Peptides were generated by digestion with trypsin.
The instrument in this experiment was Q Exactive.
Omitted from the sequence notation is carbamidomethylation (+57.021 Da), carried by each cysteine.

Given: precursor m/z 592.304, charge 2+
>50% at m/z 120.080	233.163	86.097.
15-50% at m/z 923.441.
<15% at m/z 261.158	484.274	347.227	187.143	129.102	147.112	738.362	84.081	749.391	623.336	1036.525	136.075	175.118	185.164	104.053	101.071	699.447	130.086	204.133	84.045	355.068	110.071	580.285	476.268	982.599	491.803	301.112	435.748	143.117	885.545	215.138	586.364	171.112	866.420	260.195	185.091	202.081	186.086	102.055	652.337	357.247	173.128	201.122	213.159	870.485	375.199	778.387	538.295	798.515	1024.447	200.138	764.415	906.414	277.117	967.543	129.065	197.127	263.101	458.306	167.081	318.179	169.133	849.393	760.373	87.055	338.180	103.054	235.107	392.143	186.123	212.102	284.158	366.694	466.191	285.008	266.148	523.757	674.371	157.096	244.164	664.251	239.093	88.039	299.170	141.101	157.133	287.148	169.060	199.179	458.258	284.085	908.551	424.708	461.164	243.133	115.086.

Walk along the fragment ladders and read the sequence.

The 2+ precursor ion, m/z 592.304, has neutral mass 1182.593 Da.

y series, C-terminal end first, starting from the mass of water plus a proton (19.018):
y1 147.112: +128.094 = K
y2 260.195: +113.083 = L/I
y3 347.227: +87.032 = S
y4 476.268: +129.041 = E
y5 623.336: +147.068 = F
y6 738.362: +115.026 = D
y7 866.420: +128.058 = Q
y8 923.441: +57.021 = G
y9 1036.525: +113.084 = L/I
MH+ - last y ion: 147.08 = F

Here is the b series, read from the N-terminus and starting from a proton (1.007):
b2 261.158: +260.151 = a gap that fits F + L/I (order open)
b3 318.179: +57.021 = G

For the matched peptide, FLGQDFESLK, the calculated mass is 1182.592 Da. The steps do not tell L from I, so the letters chosen there are not shown by the ladders.

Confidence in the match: 0.99
Explained peaks: {"Imm-E-H2O": 84.045, "Imm-K-NH3": 84.081, "Imm-L/I": 86.097, "Imm-D": 88.039, "Imm-Q": 101.071, "Imm-E": 102.055, "Imm-F": 120.080, "y_1-H2O": 129.102, "y_1-NH3": 130.086, "internal-LG-CO": 143.117, "y_1": 147.112, "internal-LG": 171.112, "internal-SL-CO": 173.128, "internal-GQ": 186.086, "internal-SL": 201.122, "a_2": 233.163, "internal-DF-CO": 235.107, "y_2": 260.195, "b_2": 261.158, "internal-DF": 263.101, "internal-FE": 277.117, "internal-LGQ": 299.170, "internal-GQD": 301.112, "b_3": 318.179, "y_3": 347.227, "internal-DFE": 392.143, "y_7-H2O 2+": 424.708, "y_4-H2O": 458.258, "y_4": 476.268, "y_5": 623.336, "y_6": 738.362, "y_7-NH3": 849.393, "y_7": 866.420, "y_8-NH3": 906.414, "y_8": 923.441, "y_9": 1036.525}
Looks chimeric with: SNPSVLQGLLR/2 at m/z 592.34, with y_1 175.118, b_2 202.081, y_4 458.306, y_5 586.364, y_6 699.447, y_7 798.515, y_8 885.545, y_9 982.599